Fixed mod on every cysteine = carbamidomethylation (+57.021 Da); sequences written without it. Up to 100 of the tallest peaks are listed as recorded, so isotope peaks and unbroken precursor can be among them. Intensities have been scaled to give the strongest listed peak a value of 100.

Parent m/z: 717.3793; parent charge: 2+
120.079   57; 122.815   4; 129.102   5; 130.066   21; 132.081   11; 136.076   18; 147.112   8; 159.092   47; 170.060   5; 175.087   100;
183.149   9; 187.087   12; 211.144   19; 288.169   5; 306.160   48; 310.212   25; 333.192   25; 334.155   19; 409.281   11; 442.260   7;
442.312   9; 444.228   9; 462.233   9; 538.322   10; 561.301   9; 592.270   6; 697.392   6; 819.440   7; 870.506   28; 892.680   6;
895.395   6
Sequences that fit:
- FWTEPLVVEWK (99%)
Molecular formula: C72H100N14O17 | Monoisotopic mass: 1432.7391 Da | Explained intensity: 59% | Bond coverage: 6 of 10 | From protein: 34 kDa membrane antigen (HMPREF9195_02240, A0AA87NND5) | Measured neutral mass: 1432.744 Da | Order not fixed by the main ion series: F1-W2, T3-E4, P5-V7
Identified fragments:
immonium F	120.079
y1-H2O	129.102
y1	147.112
immonium W	159.092
int. PL-CO	183.149
int. PL	211.144
a2	306.160
int. PLV	310.212
y2	333.192
b2	334.155
int. PLVV	409.281
y3	462.233
int. PLVVE	538.322
y4	561.301
y7	870.506

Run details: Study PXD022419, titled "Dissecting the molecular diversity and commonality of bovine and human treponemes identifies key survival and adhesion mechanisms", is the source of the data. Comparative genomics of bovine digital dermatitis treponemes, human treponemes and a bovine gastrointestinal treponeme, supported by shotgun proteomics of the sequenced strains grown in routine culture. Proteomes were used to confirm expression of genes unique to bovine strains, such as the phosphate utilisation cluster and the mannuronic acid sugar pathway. Peptides were generated by digestion with trypsin. Instrument: Q Exactive.